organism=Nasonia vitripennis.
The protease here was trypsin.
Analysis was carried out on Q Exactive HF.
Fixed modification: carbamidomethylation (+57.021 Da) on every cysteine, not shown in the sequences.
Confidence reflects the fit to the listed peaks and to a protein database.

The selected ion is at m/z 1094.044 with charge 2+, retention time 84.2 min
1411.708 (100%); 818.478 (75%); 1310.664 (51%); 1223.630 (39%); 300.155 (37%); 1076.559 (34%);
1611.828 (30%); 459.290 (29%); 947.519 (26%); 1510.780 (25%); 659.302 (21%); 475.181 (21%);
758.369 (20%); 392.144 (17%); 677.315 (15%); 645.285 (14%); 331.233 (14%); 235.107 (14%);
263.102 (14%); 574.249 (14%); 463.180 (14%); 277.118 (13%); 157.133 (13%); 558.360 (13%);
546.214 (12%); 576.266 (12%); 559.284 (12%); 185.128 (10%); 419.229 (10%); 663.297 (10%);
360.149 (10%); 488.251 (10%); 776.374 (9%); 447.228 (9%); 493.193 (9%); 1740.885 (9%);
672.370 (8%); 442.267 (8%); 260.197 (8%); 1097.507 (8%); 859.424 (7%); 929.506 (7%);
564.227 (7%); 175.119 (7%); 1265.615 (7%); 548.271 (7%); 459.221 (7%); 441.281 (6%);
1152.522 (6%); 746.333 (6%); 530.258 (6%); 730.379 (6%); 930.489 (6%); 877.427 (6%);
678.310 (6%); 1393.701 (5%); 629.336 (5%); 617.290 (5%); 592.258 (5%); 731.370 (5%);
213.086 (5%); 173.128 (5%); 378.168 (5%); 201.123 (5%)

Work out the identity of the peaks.
mz,ion
260.20,y2 +IK
331.23,y3 +A
459.29,y4 +Q
558.36,y5 +V
818.48,y7 +PY
947.52,y8 +E
1076.56,y9 +E
1223.63,y10 +F
1310.66,y11 +S
1411.71,y12 +T
1510.78,y13 +V
1611.83,y14 +T
185.13,b2 +AI
300.16,b3 +D
447.23,b4 +F
576.27,b5 +E
677.32,b6 +T
776.37,b7 +V
877.43,b8 +T
441.28,y4-H2O
442.27,y4-NH3
929.51,y8-H2O
930.49,y8-NH3
1393.70,y12-H2O
659.30,b6-H2O
758.37,b7-H2O
859.42,b8-H2O
157.13,a2
419.23,a4
548.27,a5
173.13,internal TV-CO
201.12,internal TV
235.11,internal SF
263.10,internal DF
277.12,internal FE
378.17,internal FET
392.14,internal DFE
488.25,internal PYVQ
493.19,internal DFET
559.28,internal PYVQA
672.37,internal PYVQAI

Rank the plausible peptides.
AIDFETVTSFEEPYVQAIK
Confidence in the match: very strong
Lower-ranked matches: none close

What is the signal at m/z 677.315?
Peak m/z 677.315 -> b6: the first 6 residues (AIDFET), charge 1+.

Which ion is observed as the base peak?
At m/z 1411.708 the ion is y12, which denotes the last 12 residues (TSFEEPYVQAIK), charge 1+.

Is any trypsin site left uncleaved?
Missed sites: 0.